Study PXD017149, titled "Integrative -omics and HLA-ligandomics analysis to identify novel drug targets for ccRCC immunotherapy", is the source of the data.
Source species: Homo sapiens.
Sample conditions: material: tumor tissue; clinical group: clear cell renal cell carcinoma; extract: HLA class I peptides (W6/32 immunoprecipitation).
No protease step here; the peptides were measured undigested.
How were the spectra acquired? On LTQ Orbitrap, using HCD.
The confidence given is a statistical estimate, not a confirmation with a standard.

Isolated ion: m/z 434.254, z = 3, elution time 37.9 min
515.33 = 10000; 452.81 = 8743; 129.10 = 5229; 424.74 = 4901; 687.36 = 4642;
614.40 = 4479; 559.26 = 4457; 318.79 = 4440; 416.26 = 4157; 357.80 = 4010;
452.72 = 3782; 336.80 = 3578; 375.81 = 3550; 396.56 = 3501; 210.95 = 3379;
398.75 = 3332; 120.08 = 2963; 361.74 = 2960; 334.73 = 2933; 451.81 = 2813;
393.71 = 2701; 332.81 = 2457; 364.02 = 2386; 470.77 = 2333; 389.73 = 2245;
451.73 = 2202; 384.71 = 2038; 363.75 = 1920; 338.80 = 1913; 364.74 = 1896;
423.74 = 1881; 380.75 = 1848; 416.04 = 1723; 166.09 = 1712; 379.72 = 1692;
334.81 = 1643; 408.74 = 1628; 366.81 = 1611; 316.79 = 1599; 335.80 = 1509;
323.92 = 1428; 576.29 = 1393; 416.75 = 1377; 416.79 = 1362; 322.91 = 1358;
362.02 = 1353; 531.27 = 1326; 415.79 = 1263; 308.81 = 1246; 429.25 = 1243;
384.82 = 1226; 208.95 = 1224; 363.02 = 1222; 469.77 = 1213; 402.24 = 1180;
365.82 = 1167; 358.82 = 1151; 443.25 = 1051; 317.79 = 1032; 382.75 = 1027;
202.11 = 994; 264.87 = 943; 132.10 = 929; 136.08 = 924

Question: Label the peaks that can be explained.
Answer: 132.10 y1+ +L, 416.26 y3+ +QR, 515.33 y4+ +V, 614.40 y5+ +V, 559.26 b4+, 687.36 b5+ +K, 393.71 b6++ +V, 443.25 b7++ +V, 384.71 b6-H2O++, 531.27 a4+

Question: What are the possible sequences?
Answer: SRWEKVVQRL
Conf.: 0.99

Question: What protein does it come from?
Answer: Dystonin (DST, Q03001), residues 6683 to 6692.

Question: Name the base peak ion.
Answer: m/z 515.33 is identified as y4+, representing the last 4 residues (VQRL), charge 1+.

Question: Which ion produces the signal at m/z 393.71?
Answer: m/z 393.71 is labelled b6++, which refers to the first 6 residues (SRWEKV), charge 2+.

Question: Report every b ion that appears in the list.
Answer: b4, b5, b6 and b7.